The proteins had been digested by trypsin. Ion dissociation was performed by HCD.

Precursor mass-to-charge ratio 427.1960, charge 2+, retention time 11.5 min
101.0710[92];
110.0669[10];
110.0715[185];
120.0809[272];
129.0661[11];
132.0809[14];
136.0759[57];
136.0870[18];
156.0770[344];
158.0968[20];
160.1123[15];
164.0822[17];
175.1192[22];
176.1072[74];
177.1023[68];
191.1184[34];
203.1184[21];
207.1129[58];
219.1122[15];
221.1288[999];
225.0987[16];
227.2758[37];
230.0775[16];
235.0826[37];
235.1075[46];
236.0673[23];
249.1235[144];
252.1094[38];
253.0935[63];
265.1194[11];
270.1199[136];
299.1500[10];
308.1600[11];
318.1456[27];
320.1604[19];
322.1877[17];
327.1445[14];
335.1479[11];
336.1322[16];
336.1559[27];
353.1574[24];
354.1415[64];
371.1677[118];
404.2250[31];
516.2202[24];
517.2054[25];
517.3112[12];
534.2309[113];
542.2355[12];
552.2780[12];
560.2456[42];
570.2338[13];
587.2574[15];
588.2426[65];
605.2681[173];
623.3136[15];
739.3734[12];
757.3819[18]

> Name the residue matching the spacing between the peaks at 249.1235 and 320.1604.
The residue matching the gap of 71.0369 is alanine (A), residue mass 71.0371.

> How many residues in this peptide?
Length: 7 residues.

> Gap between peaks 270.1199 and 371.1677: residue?
A difference of 101.0478 is observed; it matches threonine (T), residue mass 101.0477.

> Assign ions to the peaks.
156.0770 y1, 270.1199 y2, 371.1677 y3, 534.2309 y4, 605.2681 y5, 249.1235 b2, 320.1604 b3, 252.1094 y2-H2O, 253.0935 y2-NH3, 353.1574 y3-H2O, 354.1415 y3-NH3, 516.2202 y4-H2O, 517.2054 y4-NH3, 587.2574 y5-H2O, 588.2426 y5-NH3, 221.1288 a2, 191.1184 internal-FA-CO, 207.1129 internal-AY-CO, 219.1122 internal-FA, 235.1075 internal-AY, 265.1194 internal-YT, 318.1456 internal-AYT-H2O, 336.1559 internal-AYT, 110.0715 imm. H, 120.0809 imm. F, 136.0759 imm. Y

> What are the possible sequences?
TFAYTNH, probability 99%

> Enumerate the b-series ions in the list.
b2 and b3.

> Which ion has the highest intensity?
The peak at m/z 221.1288 comes from a2, that is, the first 2 residues (TF), charge 1+, minus CO.

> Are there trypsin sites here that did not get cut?
The peptide contains none.